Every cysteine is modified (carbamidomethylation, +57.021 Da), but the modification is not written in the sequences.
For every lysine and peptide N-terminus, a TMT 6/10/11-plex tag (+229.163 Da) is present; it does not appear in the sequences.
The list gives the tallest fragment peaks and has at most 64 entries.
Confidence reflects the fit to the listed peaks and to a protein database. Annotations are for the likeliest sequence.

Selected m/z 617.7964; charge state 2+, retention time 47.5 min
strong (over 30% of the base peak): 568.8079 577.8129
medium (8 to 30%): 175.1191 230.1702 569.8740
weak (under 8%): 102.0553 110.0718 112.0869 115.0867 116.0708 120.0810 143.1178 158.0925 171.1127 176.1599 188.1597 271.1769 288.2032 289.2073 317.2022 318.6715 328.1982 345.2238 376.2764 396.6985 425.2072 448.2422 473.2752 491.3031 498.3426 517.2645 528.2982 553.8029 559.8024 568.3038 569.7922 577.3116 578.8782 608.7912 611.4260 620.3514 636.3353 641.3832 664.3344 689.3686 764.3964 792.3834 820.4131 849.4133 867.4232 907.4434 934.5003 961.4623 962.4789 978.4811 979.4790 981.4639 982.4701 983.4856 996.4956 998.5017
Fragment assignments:
y1 175.1191
y2 288.2032
y3 345.2238
y5 620.3514
b1 317.2022
b2 448.2422
y1-17 158.0925
y2-17 271.1769
y3-17 328.1982
y6-98 689.3686
y7-98 820.4131
b3-98 517.2645
b4-98 664.3344
b5-98 792.3834
b6-98 849.4133
a1 289.2073
parent-98(2+) 568.8079
parent-18(2+) 608.7912
internal GI-28 143.1178
internal GI 171.1127
immonium R-17 112.0869
immonium F 120.0810
cleaved tag 230.1702
Peptide: SMS(ph)FQGIR - 0.99
Molecular formula: C47[13C]4H85N13[15N]O17PS
Mass error: +0.2 ppm
Source protein: Desmoplakin (Dsp, E9Q557)
Organism: Mus musculus
Measured neutral mass: 1233.578 Da
Order not shown by the fragments: F4-Q5

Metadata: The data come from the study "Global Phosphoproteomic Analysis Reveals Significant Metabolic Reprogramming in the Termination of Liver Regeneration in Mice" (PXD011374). The origin of the sample is Mus musculus. Sample details: material: liver; extract: phosphopeptides (IMAC enrichment). Proteins were cut into peptides with trypsin. Note that the data were acquired on Q Exactive Plus with HCD fragmentation.